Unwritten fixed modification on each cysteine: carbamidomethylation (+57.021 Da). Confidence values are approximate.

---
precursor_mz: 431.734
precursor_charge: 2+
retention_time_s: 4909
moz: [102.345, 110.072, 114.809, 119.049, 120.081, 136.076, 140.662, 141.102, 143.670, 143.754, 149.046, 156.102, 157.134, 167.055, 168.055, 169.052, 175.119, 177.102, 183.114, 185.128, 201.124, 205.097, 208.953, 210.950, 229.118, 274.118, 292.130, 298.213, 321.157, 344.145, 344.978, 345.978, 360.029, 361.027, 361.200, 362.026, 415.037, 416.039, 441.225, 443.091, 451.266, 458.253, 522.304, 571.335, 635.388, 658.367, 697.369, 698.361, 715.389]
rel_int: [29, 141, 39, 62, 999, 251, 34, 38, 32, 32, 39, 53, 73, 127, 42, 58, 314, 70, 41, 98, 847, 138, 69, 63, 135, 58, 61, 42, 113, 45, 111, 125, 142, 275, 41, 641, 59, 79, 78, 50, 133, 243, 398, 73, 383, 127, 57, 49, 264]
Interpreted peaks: 175.119 [y1]; 361.200 [y2]; 458.253 [y3]; 571.335 [y4]; 658.367 [y5]; 715.389 [y6]; 205.097 [b2]; 292.130 [b3]; 441.225 [y3-NH3]; 698.361 [y6-NH3]; 274.118 [b3-H2O]; 177.102 [a2]; 120.081 [imm(F)]
Matches: {"FGSLPWR": "99%"}
PTMs: none | Elemental formula: C42H59N11O9 | Calculated mass: 861.4497 Da | Explained intensity: 34% | Bond coverage: 6 of 6 | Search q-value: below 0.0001 | From protein: EF-hand domain-containing protein (CHLRE_17g735750v5, A0A2K3CRD3) | Location: 664-670 | Protein's organism: Chlamydomonas reinhardtii | Stretches of unproven order: none

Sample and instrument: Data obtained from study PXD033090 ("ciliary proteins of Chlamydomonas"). The sample was taken from Chlamydomonas reinhardtii. The study asks how different transition zone proteins control the protein composition of cilia in Chlamydomonas reinhardtii. Cilia were isolated from wild type and three transition zone mutants (tctn1, cep290, nphp4) and profiled by label-free proteomics. The sample: strain: 21gr (CC-1690, mt+); genotype: wild type; material: cilia. The protease here was trypsin. Acquired on Q Exactive HF with HCD.